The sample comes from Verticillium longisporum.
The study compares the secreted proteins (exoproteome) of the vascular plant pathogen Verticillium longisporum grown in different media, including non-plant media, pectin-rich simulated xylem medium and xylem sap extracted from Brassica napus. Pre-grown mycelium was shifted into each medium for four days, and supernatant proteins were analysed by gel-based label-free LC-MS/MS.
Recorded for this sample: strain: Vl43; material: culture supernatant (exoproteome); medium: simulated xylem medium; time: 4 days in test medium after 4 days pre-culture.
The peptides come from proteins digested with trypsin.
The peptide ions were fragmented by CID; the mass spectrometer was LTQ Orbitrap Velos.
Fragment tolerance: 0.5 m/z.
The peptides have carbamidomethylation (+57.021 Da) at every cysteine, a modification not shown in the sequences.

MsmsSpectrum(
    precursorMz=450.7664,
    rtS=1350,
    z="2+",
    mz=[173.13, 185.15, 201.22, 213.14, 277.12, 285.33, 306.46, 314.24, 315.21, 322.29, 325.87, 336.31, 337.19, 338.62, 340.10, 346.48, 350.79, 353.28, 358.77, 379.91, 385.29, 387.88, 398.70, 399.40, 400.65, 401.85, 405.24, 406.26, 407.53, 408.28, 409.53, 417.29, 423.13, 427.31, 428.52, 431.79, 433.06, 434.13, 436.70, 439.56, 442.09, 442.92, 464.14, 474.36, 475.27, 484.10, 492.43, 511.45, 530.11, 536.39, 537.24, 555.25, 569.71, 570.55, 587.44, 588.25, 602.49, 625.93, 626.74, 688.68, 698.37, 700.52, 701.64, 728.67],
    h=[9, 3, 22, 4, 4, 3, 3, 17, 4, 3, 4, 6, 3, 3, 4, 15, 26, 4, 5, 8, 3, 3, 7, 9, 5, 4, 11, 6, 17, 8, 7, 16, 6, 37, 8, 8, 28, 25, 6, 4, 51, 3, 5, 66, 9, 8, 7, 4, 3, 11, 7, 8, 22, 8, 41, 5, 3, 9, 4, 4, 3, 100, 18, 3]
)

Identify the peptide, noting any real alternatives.
TVLIGAGNR, almost certain

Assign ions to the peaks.
173.13 a2, 201.22 b2, 314.24 b3, 350.79 y7^2+, 399.40 a4, 417.29 y4, 427.31 b4, 442.09 p-18^2+, 474.36 y5, 475.27 y5 13C, 587.44 y6, 588.25 y6 13C, 700.52 y7, 701.64 y7 13C

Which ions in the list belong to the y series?
y4, y5, y6 and y7.

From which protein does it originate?
FAD-binding PCMH-type domain-containing protein (BN1708_007184, A0A0G4MRN2), residues 164 to 172; the same sequence is also encoded elsewhere (other genes: 2).

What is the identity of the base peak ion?
m/z 700.52 is identified as y7, representing the last 7 residues (LIGAGNR), charge 1+.

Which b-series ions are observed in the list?
b2, b3 and b4.